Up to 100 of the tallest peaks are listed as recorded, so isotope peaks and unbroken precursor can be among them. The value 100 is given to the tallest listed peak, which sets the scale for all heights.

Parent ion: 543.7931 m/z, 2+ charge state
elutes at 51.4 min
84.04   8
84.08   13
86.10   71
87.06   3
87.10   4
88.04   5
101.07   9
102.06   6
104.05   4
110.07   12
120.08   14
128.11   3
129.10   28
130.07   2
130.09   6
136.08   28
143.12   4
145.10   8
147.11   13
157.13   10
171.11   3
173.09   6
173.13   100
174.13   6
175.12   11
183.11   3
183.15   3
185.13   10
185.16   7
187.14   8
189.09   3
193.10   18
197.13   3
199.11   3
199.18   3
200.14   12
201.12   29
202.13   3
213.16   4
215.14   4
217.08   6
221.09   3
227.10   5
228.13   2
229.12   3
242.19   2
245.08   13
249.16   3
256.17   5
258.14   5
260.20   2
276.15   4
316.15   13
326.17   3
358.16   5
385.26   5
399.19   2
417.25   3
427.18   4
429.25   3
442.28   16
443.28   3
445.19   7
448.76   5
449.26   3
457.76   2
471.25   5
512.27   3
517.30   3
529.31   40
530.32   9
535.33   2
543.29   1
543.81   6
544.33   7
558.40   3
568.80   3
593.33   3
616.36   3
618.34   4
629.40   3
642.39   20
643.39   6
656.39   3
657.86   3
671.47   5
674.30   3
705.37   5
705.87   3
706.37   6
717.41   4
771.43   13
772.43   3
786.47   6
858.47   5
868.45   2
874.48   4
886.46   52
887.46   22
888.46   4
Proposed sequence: SIDELSGPLR (very strong)
Modifications: none
Molecular formula: C46H79N13O17
Theoretical neutral mass: 1085.5717 Da
Error: -0.0 ppm
Share of listed intensity explained: 55%
Protein: Exosome RNA helicase MTR4 (100116475, A0A7M7G698)
Protein positions: 883-892
Precursor neutral mass: 1085.572 Da
Order taken from the database: S1-I2, P8-L9
Peak annotations:
m/z 84.04: imm. E-H2O
m/z 86.10: imm. L/I
m/z 87.10: imm. L/I M+1
m/z 88.04: imm. D
m/z 102.06: imm. E
m/z 173.13: a2
m/z 174.13: a2 M+1
m/z 175.12: y1
m/z 183.11: b2-H2O
m/z 201.12: b2
m/z 202.13: b2 M+1
m/z 217.08: int DE-CO
m/z 229.12: int ID
m/z 245.08: int DE
m/z 258.14: int LSG
m/z 316.15: b3
m/z 358.16: int IDE
m/z 385.26: y3
m/z 427.18: b4-H2O
m/z 442.28: y4
m/z 443.28: y4 M+1
m/z 445.19: b4
m/z 529.31: y5
m/z 642.39: y6
m/z 643.39: y6 M+1
m/z 771.43: y7
m/z 772.43: y7 M+1
m/z 868.45: y8-H2O
m/z 886.46: y8
m/z 887.46: y8 M+1
m/z 888.46: y8 M+2

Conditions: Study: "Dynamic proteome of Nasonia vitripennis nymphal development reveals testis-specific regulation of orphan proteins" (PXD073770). Organism: Nasonia vitripennis. Digest: trypsin. The instrument in this experiment was Q Exactive HF.